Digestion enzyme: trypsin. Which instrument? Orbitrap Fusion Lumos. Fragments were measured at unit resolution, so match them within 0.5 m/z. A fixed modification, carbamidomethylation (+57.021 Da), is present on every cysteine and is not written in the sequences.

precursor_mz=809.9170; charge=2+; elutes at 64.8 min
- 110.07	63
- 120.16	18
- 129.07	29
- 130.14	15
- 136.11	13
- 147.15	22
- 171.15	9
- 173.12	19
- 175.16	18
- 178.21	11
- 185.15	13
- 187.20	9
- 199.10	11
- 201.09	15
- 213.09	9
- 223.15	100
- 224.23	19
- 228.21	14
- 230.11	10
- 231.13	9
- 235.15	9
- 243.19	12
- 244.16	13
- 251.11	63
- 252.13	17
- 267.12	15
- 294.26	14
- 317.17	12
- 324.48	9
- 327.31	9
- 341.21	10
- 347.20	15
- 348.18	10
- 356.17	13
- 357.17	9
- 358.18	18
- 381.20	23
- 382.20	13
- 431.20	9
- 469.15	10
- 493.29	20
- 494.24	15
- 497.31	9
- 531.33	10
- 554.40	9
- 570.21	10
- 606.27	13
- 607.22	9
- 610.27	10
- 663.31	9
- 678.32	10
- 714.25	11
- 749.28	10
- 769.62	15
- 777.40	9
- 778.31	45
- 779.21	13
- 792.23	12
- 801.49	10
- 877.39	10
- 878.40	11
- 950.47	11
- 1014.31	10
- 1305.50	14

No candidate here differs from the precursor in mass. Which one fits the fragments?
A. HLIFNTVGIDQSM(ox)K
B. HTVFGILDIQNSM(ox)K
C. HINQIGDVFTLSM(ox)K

Answer: C
Matched b and y ions by option: 7 for A, 4 for B and 10 for C.

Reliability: confident
Assigned peaks: 120.16 is Imm-F, 129.07 is y1-18, 147.15 is y1, 223.15 is a2, 251.11 is b2, 294.26 is y2, 347.20 is b3-18, 381.20 is y3, 493.29 is b4, 494.24 is y4, 606.27 is b5, 663.31 is b6, 778.31 is b7, 779.21 is b7 M+1, 877.39 is b8